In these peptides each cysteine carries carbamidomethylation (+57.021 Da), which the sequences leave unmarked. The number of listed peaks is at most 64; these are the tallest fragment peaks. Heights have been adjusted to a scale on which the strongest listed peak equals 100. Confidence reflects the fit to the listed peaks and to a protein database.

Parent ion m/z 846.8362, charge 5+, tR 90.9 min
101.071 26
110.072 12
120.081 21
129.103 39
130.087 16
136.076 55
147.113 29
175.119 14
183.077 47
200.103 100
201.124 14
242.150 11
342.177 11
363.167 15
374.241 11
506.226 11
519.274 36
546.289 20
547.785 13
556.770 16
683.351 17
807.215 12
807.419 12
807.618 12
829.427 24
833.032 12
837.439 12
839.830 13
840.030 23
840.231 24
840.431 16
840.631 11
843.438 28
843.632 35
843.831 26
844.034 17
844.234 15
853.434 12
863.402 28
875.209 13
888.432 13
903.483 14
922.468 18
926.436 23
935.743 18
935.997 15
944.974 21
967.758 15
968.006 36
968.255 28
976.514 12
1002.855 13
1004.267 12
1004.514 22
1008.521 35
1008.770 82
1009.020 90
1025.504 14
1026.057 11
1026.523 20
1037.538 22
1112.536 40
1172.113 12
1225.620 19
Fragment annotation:
* 147.113 = y1
* 374.241 = y3
* 546.289 = y5
* 683.351 = y6
* 342.177 = y6(2+)
* 926.436 = y8
* 1025.504 = y9
* 1112.536 = y10
* 556.770 = y10(2+)
* 1225.620 = y11
* 1026.057 = y18(2+)
* 200.103 = b2
* 363.167 = b3
* 888.432 = b16(2+)
* 944.974 = b17(2+)
* 129.103 = y1-H2O
* 130.087 = y1-NH3
* 853.434 = y15-NH3(2+)
* 183.077 = b2-NH3
* 843.438 = parent-NH3(5+)
* 101.071 = immonium Q
* 110.072 = immonium H
* 136.076 = immonium Y
* 843.632 = parent-NH3(5+) M+1
* 843.831 = parent-NH3(5+) M+2
* 844.034 = parent-NH3(5+) M+3
Rank 1: AQYEEIAQRSKAEAEALYQTKVQQLQISVDQHGDNLK (highly likely)
PTMs: none
Formula: C182H293N53O63
Monoisotopic mass: 4229.1353 Da
Mass error: +2.2 ppm
Matched intensity: 45%
Source protein: Keratin, type II cytoskeletal 4 (KRT4, P19013)

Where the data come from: The sample comes from Homo sapiens. Experimental condition: material: saliva; clinical group: healthy; fraction: 6. Proteolysis: trypsin. Ions fragmented via HCD.